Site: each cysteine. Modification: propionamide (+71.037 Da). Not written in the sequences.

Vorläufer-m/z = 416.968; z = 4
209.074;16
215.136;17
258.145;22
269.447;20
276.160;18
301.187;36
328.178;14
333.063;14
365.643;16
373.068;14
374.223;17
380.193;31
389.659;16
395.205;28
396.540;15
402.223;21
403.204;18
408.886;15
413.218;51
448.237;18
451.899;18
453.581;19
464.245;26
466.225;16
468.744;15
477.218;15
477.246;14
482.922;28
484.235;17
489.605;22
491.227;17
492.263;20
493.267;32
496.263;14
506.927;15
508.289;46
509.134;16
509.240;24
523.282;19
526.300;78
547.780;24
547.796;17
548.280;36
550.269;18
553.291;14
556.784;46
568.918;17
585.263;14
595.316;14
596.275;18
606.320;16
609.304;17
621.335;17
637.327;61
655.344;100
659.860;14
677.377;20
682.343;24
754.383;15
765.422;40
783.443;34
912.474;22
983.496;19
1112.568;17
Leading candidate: (-18.01)-EAELKEAEKELHEK
Match probability: 70%
Could also be: another sequence or form 30%
Labelled peaks: 276.160 [y2], 413.218 [y3], 526.300 [y4], 655.344 [y5], 328.178 [y5++], 783.443 [y6], 912.474 [y7], 492.263 [y8++], 1112.568 [y9], 556.784 [y9++], 677.377 [y11++], 553.291 [b5], 682.343 [b6], 506.927 [b13+++], 258.145 [y2-H2O], 395.205 [y3-H2O], 508.289 [y4-H2O], 637.327 [y5-H2O], 765.422 [y6-H2O], 448.237 [y7-NH3++], 547.780 [y9-H2O++], 548.280 [y9-NH3++], 380.193 [int(ELH)], 509.240 [int(ELHE)]

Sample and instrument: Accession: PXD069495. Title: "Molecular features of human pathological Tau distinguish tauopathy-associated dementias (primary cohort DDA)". The sample comes from Homo sapiens. enzyme=trypsin. The instrument in this experiment was timsTOF Pro.